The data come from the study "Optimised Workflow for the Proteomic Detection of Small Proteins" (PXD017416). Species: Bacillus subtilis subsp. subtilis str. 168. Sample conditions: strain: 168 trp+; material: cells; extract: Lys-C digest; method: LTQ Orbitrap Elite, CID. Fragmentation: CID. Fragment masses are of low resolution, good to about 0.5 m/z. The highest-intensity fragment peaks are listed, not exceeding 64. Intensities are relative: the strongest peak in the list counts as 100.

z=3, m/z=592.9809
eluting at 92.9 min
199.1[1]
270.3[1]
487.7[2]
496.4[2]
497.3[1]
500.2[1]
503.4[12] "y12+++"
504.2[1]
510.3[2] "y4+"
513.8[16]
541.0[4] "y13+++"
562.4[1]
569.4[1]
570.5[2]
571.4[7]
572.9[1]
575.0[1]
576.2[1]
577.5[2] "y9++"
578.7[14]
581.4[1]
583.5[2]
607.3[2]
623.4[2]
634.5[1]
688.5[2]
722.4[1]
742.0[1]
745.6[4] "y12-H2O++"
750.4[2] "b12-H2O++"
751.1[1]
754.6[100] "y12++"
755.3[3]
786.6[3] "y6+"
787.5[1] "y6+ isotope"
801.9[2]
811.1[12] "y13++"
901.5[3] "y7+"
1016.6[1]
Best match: (carb)-LIPRTHDDYIYSLK (high)
Chemical formula: C81H125N21O24 | Theoretical neutral mass: 1775.9206 Da | Mass error: +0.1 ppm | Explained intensity: 66% | Order taken from the database: P3-T5, H6-D7, Y9-I10, Y11-K14